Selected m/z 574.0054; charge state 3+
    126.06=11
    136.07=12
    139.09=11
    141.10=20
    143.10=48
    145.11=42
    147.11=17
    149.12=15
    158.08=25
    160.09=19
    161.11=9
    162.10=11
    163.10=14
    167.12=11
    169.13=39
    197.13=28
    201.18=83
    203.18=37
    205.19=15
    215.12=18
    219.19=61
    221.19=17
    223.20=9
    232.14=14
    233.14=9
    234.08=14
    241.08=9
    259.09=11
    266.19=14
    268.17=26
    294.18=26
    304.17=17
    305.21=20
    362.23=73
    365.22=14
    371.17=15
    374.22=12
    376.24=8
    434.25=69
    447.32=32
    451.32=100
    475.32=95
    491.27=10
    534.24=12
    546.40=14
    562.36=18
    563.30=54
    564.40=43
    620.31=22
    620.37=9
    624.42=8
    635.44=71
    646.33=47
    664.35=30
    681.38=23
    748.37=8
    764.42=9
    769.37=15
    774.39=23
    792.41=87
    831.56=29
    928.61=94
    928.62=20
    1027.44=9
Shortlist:
#1 [iTRAQ8plex]-EETQPPVALK[iTRAQ8plex] - 0.99
Chemical formula: C63[13C]14H130N18[15N]2O23
Calculated monoisotopic mass: 1719.0028 Da
Mass error: -4.9 ppm
Share of listed intensity explained: 41%
Bond coverage: 8 of 9
Protein match: SERPINE1 mRNA-binding protein 1 (SERBP1, Q8NC51)
Protein positions: 93-102
Precursor neutral mass: 1718.994 Da
Ions assigned:
internal PVA	268.17
internal PPV	294.18
tag ion	305.21
internal PPVA	365.22
b_1	434.25
y_1	451.32
b_2	563.30
y_2	564.40
y_3	635.44
b_3-H2O	646.33
b_3	664.35
b_4-H2O	774.39
b_4	792.41
y_5	831.56
y_6	928.61

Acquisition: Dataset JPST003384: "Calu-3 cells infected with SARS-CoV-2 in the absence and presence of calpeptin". The sample derives from Homo sapiens. The sample: strain: Calu-3; material: cells. The proteins had been digested by trypsin. Instrument for these spectra: TripleTOF 5600.